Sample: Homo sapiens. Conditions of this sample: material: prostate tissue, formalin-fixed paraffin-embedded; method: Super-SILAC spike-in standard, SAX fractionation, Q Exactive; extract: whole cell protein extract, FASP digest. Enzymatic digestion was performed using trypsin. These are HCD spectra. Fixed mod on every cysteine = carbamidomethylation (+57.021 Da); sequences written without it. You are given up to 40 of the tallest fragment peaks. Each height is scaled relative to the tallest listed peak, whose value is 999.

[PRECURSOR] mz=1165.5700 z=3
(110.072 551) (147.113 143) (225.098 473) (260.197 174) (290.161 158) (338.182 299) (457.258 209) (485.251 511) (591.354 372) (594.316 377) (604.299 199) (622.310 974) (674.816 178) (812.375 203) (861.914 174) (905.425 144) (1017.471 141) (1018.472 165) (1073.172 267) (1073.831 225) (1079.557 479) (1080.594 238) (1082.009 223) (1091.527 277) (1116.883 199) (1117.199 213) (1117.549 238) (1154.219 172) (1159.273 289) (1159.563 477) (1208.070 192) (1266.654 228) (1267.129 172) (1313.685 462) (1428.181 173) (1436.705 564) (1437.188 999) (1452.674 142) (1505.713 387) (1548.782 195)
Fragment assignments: 147.113: y1, 260.197: y2, 591.354: y5, 1313.685: y11, 1436.705: y25 2+, 225.098: b2, 338.182: b3, 485.251: b4, 622.310: b5, 674.816: b12 2+, 812.375: b14 2+, 861.914: b15 2+, 905.425: b16 2+, 1017.471: b18 2+, 1208.070: b21 2+, 1428.181: y25-NH3 2+, 604.299: b5-H2O, 1082.009: b19-H2O 2+, 457.258: a4, 594.316: a5, 1159.563: parent-NH3 3+, 110.072: imm(H)
Top candidate: HSLFHPEDTGQVFQVSHSFPHPLYDMSLLK selected as M+1 [strong, 90%]
Mods: none
Share of listed intensity explained: 59%
Backbone bonds with an ion: 14 of 29
Protein's organism: Homo sapiens
Precursor neutral mass: 3493.688 Da (M+1 peak)